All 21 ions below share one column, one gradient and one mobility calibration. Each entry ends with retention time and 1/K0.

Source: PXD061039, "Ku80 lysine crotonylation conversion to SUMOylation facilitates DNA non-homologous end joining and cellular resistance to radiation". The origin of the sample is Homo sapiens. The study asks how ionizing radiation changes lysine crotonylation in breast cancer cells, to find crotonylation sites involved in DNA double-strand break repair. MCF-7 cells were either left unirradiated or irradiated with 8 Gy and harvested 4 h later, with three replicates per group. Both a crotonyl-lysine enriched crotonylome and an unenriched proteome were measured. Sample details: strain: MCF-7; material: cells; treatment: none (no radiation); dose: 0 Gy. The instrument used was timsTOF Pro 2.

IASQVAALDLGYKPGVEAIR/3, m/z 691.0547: 48.7 min, 1/K0 0.910
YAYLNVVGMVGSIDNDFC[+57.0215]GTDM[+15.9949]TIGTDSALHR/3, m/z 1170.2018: 79.8 min, 1/K0 1.097
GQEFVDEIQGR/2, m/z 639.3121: 26.4 min, 1/K0 0.938
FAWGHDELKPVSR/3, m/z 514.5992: 23.2 min, 1/K0 0.840
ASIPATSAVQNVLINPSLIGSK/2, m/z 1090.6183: 70.2 min, 1/K0 1.261
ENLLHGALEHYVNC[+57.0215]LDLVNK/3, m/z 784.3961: 65.7 min, 1/K0 0.949
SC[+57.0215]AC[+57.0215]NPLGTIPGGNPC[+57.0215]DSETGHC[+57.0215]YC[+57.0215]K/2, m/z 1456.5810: 30.2 min, 1/K0 1.314
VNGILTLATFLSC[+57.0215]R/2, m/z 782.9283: 81.1 min, 1/K0 1.058
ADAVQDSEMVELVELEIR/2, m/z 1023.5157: 79.2 min, 1/K0 1.196
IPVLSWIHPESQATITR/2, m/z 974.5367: 58.2 min, 1/K0 1.219
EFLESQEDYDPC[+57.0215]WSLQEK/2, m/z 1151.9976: 55.0 min, 1/K0 1.233
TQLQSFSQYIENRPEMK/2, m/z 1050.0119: 43.1 min, 1/K0 1.236
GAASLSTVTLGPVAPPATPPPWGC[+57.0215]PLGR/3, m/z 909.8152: 75.8 min, 1/K0 0.986
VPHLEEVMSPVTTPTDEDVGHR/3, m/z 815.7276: 37.5 min, 1/K0 1.016
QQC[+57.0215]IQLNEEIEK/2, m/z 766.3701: 24.8 min, 1/K0 1.045
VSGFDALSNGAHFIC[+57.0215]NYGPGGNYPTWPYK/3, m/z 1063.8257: 73.6 min, 1/K0 1.060
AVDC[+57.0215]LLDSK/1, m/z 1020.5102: 19.4 min, 1/K0 1.166
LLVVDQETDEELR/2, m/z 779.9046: 39.0 min, 1/K0 1.051
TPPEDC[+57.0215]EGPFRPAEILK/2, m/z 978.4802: 40.8 min, 1/K0 1.148
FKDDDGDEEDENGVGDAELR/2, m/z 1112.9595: 18.8 min, 1/K0 1.174
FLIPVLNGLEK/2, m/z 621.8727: 74.6 min, 1/K0 0.951